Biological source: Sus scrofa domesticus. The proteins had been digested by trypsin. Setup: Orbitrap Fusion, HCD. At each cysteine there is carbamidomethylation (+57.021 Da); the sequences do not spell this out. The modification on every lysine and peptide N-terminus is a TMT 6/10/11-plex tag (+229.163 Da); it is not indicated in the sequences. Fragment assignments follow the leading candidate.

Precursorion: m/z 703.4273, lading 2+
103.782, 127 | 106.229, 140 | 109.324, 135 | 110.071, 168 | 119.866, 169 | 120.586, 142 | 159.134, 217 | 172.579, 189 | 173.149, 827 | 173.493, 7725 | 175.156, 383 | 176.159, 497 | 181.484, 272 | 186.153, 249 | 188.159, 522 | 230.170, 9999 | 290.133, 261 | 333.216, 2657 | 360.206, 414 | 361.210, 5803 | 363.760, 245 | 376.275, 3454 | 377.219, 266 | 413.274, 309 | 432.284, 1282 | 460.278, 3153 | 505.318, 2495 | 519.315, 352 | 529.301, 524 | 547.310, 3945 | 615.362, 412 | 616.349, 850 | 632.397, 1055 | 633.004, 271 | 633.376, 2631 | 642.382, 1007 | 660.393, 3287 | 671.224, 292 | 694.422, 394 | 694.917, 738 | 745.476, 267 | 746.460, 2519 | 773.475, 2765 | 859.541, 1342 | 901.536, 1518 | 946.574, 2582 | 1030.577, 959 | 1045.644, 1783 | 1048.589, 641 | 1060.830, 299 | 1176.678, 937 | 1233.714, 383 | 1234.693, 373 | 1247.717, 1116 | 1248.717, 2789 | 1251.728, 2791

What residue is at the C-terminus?
Lysine [K].

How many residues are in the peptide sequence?
Residue count: 8.

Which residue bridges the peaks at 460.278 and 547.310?
With a residue mass of 87.032, serine (S) matches the gap of 87.032.

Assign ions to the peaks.
376.275: y(1) +K, 505.318: y(2) +E, 633.376: y(3) +Q, 746.460: y(4) +L, 859.541: y(5) +L, 946.574: y(6) +S, 1045.644: y(7) +V, 361.210: b(1) +M, 460.278: b(2) +V, 547.310: b(3) +S, 660.393: b(4) +L, 773.475: b(5) +L, 901.536: b(6) +Q, 1030.577: b(7) +E, 615.362: y(3)-H2O, 616.349: y(3)-NH3, 529.301: b(3)-H2O, 642.382: b(4)-H2O, 333.216: a(1), 432.284: a(2), 519.315: a(3), 632.397: a(4), 694.422: parent-H2O 2+, 694.917: parent-NH3 2+, 413.274: int VSLL, 230.170: cleaved tag

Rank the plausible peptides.
#1 MVSLLQEK | 99%

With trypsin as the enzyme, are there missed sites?
Missed cleavages: none.